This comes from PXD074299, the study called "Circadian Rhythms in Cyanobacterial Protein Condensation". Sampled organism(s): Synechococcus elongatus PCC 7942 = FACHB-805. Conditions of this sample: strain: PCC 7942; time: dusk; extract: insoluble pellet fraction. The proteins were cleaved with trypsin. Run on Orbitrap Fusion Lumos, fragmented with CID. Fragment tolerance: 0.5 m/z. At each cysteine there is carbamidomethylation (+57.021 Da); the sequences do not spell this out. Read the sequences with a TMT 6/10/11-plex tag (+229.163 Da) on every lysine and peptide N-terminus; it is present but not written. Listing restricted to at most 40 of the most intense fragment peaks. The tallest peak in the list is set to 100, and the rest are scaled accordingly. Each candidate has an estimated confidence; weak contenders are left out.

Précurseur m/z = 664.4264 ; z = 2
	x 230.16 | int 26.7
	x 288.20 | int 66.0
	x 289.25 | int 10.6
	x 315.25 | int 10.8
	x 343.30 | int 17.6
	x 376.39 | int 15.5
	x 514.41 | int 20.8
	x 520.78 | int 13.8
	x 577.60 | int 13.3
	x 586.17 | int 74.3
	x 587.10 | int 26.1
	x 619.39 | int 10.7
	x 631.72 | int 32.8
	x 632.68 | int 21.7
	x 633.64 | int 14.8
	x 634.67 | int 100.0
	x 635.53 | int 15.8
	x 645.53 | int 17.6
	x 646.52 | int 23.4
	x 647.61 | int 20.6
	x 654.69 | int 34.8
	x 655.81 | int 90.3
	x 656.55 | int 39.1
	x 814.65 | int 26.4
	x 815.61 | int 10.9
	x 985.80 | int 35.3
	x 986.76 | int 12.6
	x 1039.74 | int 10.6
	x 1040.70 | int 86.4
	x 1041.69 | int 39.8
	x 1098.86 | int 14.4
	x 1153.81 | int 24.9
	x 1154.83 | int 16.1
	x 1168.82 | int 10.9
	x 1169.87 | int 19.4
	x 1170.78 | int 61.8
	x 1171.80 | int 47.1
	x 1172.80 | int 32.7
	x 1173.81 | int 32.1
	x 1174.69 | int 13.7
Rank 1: LGGKPELR
Certainty: probable
Modified residues: only the fixed ones
Share of listed intensity explained: 39%
Backbone bonds with an ion: 4 of 7
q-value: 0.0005
Observed mass: 1326.838 Da
Matched peaks:
- precursor-H2O²⁺, 655.81
- b(6), 1040.70
- y(2), 288.20
- b(6) 13C, 1041.69
- y(7), 985.80
- b(4), 814.65
- b(7), 1153.81
- y(4), 514.41
- b(1), 343.30
- b(7) 13C, 1154.83
- b(7)²⁺, 577.60
- y(7) 13C, 986.76
- b(4) 13C, 815.61
- a(1), 315.25